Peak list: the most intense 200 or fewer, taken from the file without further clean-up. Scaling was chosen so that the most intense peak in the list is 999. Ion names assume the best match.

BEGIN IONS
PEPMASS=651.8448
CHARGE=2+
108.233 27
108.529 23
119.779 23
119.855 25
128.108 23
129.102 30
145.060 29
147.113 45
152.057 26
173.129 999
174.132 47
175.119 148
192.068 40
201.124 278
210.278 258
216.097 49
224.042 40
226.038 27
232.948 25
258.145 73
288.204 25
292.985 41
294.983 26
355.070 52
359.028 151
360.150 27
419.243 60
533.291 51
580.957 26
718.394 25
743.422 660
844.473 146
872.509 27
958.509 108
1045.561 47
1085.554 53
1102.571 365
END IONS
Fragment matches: 175.119: y1, 288.204: y2, 419.243: y3, 533.291: y4, 743.422: y6, 844.473: y7, 958.509: y8, 1045.561: y9, 1102.571: y10, 201.124: b2, 258.145: b3, 1085.554: y10-NH3, 173.129: a2, 145.060: internal-GS, 216.097: internal-NT, 360.150: internal-GSNT, 174.132: a2 iso1
Suggested sequence: SLGSNTPINMIR 99%
Molecular formula: C54H95N17O18S; Calculated monoisotopic mass: 1301.6762 Da; Error: -0.9 ppm; Explained intensity: 77%; Cleavages seen: 9 of 11; Source protein: Small ribosomal subunit protein uS5 (rpsE, P21467); Position in protein: 127-138; Measured neutral mass: 1301.675 Da; Stretches of unproven order: S1-L2, P7-I8

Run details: Source species: Bacillus subtilis subsp. subtilis str. 168. Sample conditions: strain: 168. The enzyme used for digestion was trypsin. The data come from Q Exactive.